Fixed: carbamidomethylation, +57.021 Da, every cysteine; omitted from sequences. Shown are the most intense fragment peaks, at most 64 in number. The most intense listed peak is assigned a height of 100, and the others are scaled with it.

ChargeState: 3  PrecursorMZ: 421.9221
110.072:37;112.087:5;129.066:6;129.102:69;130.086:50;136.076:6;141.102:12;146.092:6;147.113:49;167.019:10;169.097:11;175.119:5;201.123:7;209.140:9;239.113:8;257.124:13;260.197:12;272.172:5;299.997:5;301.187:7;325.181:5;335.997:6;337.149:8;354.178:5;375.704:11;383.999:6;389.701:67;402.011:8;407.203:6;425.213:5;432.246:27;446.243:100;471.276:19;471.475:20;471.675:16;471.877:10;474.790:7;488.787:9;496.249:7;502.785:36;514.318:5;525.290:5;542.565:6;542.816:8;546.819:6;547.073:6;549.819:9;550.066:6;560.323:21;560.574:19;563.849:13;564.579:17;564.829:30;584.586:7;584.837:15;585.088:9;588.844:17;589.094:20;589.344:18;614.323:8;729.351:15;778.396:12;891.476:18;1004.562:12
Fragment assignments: y1 +K at 147.113, y2 +L at 260.197, y8^2+ at 514.318, y9^2+ +V at 563.849, b5^2+ at 325.181, b6 +E at 778.396, b6^2+ at 389.701, b7 +L at 891.476, b7^2+ at 446.243, b8 +L at 1004.562, b8^2+ at 502.785, y1-18 at 129.102, y1-17 at 130.086, a2 at 209.140, internal QQ at 257.124, H immonium at 110.072, R-17 immonium at 112.087
Best candidate: HVRQQELLLK, 99%
Modifications: none
Monoisotopic mass: 1262.7459 Da
Mass error: -1.1 ppm
Intensity explained: 51%
Cleavages seen: 7 of 9
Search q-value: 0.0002

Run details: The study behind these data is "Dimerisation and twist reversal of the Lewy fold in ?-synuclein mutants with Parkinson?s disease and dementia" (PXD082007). The sample is from Homo sapiens. Experimental condition: material: brain; extract: sarkosyl-insoluble fraction; clinical group: Parkinson's disease; method: label-free LC-MS/MS, Q Exactive Plus. Proteolytic enzyme: trypsin. Frag. method: HCD.